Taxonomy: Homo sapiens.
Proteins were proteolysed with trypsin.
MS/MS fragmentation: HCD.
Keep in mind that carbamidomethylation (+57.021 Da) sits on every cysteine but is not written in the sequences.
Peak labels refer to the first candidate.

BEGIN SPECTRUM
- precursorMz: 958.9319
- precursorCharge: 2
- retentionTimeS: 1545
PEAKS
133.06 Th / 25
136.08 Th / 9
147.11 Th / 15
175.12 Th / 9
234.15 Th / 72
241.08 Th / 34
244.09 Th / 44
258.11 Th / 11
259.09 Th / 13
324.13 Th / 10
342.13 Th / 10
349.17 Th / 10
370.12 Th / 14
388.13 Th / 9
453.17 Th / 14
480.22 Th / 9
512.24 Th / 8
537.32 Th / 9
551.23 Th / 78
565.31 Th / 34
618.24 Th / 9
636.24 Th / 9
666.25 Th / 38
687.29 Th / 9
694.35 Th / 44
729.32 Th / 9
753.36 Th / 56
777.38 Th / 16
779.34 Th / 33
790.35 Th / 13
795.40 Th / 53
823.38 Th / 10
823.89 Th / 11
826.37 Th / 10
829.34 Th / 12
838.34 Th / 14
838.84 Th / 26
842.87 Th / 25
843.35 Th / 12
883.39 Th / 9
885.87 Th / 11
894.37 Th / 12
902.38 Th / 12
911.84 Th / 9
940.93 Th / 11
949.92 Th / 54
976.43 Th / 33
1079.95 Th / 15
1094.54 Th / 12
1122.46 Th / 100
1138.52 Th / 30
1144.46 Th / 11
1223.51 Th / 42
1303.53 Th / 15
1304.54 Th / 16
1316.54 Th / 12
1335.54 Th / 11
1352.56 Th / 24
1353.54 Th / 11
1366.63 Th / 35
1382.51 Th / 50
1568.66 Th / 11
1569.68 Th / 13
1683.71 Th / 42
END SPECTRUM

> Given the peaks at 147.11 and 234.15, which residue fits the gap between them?
Between the peaks lies a gap of 87.04, matching serine (S), for which the residue mass is 87.03.

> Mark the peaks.
* 147.11 = y1 +K
* 234.15 = y2 +S
* 349.17 = y3 +D
* 551.23 = y5 +SD
* 666.25 = y6 +D
* 779.34 = y7 +I
* 894.37 = y8 +D
* 1122.46 = y10 +PM
* 1223.51 = y11 +T
* 1352.56 = y12 +E
* 838.34 = y15²⁺ +EGH
* 902.38 = y16²⁺ +K
* 565.31 = b5
* 694.35 = b6 +E
* 795.40 = b7 +T
* 512.24 = b9²⁺ +PM
* 1138.52 = b10 +D
* 1366.63 = b12 +ID
* 1568.66 = b14 +SD
* 1683.71 = b15 +D
* 885.87 = b16²⁺ +S
* 1335.54 = y12-NH3
* 829.34 = y15-H2O²⁺
* 777.38 = b7-H2O
* 949.92 = precursor-H2O²⁺
* 324.13 = int. EGH
* 453.17 = int. EGHE
* 838.84 = y15²⁺ 13C

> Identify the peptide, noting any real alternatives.
* LKEGHETPMDIDSDDSK | 0.99

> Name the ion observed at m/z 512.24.
m/z 512.24, ion b9²⁺, the first 9 residues (LKEGHETPM), charge 2+.

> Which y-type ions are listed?
y1, y2, y3, y5, y6, y7, y8, y10, y11, y12, y15 and y16.